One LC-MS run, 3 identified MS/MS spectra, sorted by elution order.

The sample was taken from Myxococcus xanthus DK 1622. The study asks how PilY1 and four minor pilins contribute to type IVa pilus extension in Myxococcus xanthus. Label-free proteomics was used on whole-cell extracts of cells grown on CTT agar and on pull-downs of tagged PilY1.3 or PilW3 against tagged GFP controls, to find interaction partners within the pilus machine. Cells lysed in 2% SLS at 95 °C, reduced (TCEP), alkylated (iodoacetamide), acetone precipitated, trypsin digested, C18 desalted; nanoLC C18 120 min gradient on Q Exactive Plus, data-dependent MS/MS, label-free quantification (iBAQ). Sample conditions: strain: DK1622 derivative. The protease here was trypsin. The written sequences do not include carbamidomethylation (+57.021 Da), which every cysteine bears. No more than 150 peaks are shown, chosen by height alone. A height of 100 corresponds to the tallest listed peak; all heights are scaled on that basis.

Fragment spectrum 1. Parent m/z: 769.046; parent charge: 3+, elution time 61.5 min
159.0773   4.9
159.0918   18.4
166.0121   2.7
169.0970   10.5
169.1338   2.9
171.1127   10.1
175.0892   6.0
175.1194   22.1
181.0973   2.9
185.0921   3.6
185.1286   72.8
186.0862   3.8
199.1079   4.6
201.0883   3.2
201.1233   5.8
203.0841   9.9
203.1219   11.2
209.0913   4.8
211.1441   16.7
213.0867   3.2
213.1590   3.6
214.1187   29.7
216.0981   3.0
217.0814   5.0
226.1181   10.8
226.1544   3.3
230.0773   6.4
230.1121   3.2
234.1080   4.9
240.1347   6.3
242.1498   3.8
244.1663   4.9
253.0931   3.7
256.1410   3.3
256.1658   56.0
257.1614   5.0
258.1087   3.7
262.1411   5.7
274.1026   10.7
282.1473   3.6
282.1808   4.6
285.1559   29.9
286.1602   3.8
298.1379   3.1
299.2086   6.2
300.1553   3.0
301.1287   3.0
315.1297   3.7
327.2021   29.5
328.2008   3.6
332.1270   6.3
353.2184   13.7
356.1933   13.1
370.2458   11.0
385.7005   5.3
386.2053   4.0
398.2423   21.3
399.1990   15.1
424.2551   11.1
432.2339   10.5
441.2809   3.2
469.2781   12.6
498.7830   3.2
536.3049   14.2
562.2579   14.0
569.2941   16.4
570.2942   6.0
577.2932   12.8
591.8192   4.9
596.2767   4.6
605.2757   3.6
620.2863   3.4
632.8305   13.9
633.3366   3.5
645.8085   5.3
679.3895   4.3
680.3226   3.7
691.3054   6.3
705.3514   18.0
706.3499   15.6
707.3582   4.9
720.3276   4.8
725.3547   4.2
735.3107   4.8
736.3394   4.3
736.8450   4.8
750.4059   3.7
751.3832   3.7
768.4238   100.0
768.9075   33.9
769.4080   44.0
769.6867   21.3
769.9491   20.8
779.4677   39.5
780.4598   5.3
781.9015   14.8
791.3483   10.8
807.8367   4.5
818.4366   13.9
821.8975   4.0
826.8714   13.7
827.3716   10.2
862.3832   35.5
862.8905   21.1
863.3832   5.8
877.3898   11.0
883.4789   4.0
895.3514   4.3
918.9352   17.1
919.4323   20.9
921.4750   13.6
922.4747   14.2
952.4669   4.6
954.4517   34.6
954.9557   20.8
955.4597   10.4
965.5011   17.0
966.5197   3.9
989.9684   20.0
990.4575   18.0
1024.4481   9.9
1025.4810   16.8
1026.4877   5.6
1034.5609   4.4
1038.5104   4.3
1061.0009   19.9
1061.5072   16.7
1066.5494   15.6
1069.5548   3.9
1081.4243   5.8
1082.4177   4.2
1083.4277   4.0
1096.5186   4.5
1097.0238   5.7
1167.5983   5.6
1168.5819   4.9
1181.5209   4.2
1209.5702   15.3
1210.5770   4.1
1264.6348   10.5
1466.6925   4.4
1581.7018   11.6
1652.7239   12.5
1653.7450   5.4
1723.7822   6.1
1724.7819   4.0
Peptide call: LAAAAALAAN(deam)EQGKFWEYHDK
Conf.: near certain
Marked peaks:
262.14 y2
399.20 y3
562.26 y4
691.31 y5
877.39 y6
1024.45 y7
1209.57 y9
1466.69 y11
1581.70 y12
791.35 y12++
1652.72 y13
826.87 y13++
1723.78 y14
862.38 y14++
918.94 y15++
954.45 y16++
989.97 y17++
1025.48 y18++
1061.00 y19++
1096.52 y20++
185.13 b2
256.17 b3
327.20 b4
398.24 b5
469.28 b6
596.28 y9-H2O++
1264.63 b14-NH3
632.83 b14-NH3++
299.21 a4
370.25 a5
441.28 a6
186.09 internal QG
214.12 internal AAA
230.11 internal EQ-CO
253.09 internal HD
258.11 internal EQ
285.16 internal AAAA
301.13 internal YH
315.13 internal EQG
159.09 W immonium
286.16 internal AAAA isotope
633.34 b14-NH3++ isotope
827.37 y13++ isotope
862.89 y14++ isotope
919.43 y15++ isotope
954.96 y16++ isotope
955.46 y16++ 2nd isotope
1061.51 y19++ isotope
1097.02 y20++ isotope
1210.58 y9 isotope
1724.78 y14 isotope

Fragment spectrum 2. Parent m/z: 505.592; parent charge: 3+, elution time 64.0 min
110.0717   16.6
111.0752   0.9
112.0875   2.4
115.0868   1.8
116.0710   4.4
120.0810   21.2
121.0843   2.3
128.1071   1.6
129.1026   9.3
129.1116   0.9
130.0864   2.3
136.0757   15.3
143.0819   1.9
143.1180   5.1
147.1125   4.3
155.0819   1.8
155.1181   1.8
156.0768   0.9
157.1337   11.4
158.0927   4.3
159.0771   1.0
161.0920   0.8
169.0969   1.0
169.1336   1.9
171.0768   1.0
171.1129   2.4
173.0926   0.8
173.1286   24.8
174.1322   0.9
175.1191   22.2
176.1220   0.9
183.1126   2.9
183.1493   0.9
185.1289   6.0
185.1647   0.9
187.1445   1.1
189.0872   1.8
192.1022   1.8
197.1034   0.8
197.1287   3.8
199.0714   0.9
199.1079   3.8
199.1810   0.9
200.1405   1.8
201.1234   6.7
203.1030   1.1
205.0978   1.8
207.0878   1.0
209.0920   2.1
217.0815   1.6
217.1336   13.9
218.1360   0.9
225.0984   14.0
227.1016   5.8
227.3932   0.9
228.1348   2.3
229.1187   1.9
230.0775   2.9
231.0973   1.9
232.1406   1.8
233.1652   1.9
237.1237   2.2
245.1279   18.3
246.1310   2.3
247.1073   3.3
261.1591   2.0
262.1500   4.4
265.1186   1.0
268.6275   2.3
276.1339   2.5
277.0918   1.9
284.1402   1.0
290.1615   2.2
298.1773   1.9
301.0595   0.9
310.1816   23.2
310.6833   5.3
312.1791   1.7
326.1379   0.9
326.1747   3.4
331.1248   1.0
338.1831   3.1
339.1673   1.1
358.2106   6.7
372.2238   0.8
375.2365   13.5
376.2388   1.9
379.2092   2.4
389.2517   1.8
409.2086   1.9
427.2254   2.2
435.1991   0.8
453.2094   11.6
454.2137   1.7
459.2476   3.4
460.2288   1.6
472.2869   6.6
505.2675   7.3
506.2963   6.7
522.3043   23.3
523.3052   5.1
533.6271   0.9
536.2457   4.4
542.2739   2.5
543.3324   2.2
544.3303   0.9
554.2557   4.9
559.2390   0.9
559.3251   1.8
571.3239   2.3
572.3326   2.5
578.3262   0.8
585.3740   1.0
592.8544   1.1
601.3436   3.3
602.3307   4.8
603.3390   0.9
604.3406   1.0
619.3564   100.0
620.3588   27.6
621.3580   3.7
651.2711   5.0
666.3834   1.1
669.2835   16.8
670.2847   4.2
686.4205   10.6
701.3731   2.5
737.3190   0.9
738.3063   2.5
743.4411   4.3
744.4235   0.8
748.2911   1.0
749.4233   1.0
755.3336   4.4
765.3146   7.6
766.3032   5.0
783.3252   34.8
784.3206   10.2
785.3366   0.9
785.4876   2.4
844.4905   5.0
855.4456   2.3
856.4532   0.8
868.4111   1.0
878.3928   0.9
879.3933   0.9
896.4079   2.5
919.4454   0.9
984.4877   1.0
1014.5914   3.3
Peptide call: HSLDTN(deam)NIPFLSR
Conf.: near certain
Marked peaks:
175.12 y1
262.15 y2
375.24 y3
522.30 y4
619.36 y5
310.18 y5++
225.10 b2
338.18 b3
453.21 b4
554.26 b5
669.28 b6
783.33 b7
896.41 b8
158.09 y1-NH3
245.13 y2-NH3
358.21 y3-NH3
601.34 y5-H2O
602.33 y5-NH3
207.09 b2-H2O
435.20 b4-H2O
536.25 b5-H2O
268.63 b5-H2O++
651.27 b6-H2O
326.14 b6-H2O++
765.31 b7-H2O
766.30 b7-NH3
878.39 b8-H2O
197.10 a2
755.33 a7
868.41 a8
173.13 internal SL-CO
183.11 internal SL-H2O
189.09 internal DT-CO
199.07 internal DT-H2O
200.14 internal NI-CO
201.12 internal SL
217.08 internal DT
228.13 internal NI
229.12 internal LD
230.08 internal N(deam)N
233.17 internal FL-CO
261.16 internal FL
331.12 internal TN(deam)N
110.07 H immonium
112.09 R-NH3 immonium
120.08 F immonium
111.08 H immonium isotope
121.08 F immonium isotope
174.13 internal SL-CO isotope
176.12 y1 isotope
246.13 y2-NH3 isotope
310.68 y5++ isotope
376.24 y3 isotope
454.21 b4 isotope
523.31 y4 isotope
603.34 y5-NH3 isotope
620.36 y5 isotope
621.36 y5 2nd isotope
670.28 b6 isotope
879.39 b8-H2O isotope

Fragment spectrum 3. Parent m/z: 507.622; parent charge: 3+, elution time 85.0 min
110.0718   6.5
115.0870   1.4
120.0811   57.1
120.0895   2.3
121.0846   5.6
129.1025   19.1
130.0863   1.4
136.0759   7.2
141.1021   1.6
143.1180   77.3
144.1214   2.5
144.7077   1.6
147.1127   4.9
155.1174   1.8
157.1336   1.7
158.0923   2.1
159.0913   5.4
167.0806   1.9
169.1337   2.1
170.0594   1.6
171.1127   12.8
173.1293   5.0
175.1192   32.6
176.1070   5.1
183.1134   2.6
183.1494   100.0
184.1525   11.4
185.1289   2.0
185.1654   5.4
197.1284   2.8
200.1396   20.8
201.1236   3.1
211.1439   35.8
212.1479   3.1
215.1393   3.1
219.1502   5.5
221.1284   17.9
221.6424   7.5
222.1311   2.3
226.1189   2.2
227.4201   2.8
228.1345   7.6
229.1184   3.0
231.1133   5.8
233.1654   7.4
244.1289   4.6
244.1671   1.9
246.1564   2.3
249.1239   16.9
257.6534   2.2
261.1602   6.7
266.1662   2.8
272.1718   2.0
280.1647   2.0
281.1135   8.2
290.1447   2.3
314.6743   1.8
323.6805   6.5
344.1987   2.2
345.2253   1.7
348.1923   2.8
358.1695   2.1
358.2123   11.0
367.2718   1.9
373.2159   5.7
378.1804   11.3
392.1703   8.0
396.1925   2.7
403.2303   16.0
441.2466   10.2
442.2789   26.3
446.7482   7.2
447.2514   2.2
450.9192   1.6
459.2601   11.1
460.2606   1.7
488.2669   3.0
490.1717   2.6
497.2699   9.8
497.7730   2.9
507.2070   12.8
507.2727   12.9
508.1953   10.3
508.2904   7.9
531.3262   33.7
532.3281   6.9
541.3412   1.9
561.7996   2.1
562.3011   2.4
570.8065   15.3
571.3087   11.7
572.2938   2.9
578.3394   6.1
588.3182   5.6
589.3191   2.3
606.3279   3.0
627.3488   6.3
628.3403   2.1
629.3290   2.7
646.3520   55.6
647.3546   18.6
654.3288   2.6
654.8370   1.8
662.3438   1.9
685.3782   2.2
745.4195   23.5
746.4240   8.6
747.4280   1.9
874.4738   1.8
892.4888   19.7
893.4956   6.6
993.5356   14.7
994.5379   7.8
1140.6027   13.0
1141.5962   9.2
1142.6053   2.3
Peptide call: GIPIFTFVN(deam)KLDR
Conf.: near certain
Marked peaks:
175.12 y1
290.14 y2
403.23 y3
531.33 y4
266.17 y4++
646.35 y5
323.68 y5++
745.42 y6
373.22 y6++
892.49 y7
446.75 y7++
993.54 y8
497.27 y8++
1140.60 y9
570.81 y9++
627.35 y10++
450.92 y11+++
171.11 b2
158.09 y1-NH3
257.65 y4-NH3++
628.34 y5-H2O
629.33 y5-NH3
314.67 y5-H2O++
874.47 y7-H2O
488.27 y8-H2O++
561.80 y9-H2O++
143.12 a2
183.15 internal IP-CO
201.12 internal LD-CO
211.14 internal IP
221.13 internal FT-CO
229.12 internal LD
231.11 internal FT-H2O
233.17 internal IF-CO
244.13 internal N(deam)K
249.12 internal FT
261.16 internal IF
348.19 internal TFV
358.21 internal PIF
378.18 internal FTF-H2O
396.19 internal FTF
459.26 internal PIFT
606.33 internal PIFTF
120.08 F immonium
121.08 F immonium isotope
144.12 a2 isotope
184.15 internal IP-CO isotope
212.15 internal IP isotope
222.13 internal FT-CO isotope
447.25 y7++ isotope
460.26 internal PIFT isotope
497.77 y8++ isotope
532.33 y4 isotope
562.30 y9-H2O++ isotope
571.31 y9++ isotope
647.35 y5 isotope
746.42 y6 isotope
747.43 y6 2nd isotope
893.50 y7 isotope
994.54 y8 isotope
1141.60 y9 isotope
1142.61 y9 2nd isotope